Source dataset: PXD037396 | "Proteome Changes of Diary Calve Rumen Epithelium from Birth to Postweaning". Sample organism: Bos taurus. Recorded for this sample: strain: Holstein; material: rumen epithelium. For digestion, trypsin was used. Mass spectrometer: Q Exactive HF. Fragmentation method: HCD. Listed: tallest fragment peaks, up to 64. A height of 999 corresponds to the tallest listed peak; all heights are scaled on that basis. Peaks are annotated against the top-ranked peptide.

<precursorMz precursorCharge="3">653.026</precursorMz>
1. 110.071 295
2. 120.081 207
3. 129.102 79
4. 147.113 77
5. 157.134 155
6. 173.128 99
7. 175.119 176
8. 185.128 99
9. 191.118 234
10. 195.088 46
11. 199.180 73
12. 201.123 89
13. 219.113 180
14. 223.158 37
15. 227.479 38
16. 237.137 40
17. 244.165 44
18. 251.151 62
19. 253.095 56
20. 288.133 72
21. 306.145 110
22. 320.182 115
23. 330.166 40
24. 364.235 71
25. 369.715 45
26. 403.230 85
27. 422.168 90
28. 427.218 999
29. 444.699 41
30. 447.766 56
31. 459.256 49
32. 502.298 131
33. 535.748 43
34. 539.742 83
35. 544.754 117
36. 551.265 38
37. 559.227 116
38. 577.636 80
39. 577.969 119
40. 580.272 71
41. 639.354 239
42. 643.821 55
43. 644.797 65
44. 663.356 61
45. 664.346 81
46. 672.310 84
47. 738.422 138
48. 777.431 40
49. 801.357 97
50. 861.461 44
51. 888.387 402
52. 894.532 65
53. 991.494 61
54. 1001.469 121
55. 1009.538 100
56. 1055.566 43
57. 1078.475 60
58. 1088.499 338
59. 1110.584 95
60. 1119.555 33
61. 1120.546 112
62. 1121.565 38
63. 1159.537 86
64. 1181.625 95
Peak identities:
175.12 → y1 +R
403.23 → y3 +ID
502.30 → y4 +V
639.35 → y5 +H
320.18 → y5(2+)
738.42 → y6 +V
369.72 → y6(2+)
447.77 → y8(2+) +GV
1009.54 → y9 +N(+0.98)
1110.58 → y10 +T
1181.63 → y11 +A
577.64 → y16(3+)
364.24 → b3 +IIH
663.36 → b6 +GNQ
199.18 → a2
110.07 → imm(H)
577.97 → y16(3+) 13C
Rank 1: IIHGNQIATN(+0.98)GVVHVIDR, near certain, 98%
Mods: deamidation on N10
Share of listed intensity explained: 27%
Cleavages seen: 12 of 17
Observed mass: 1956.056 Da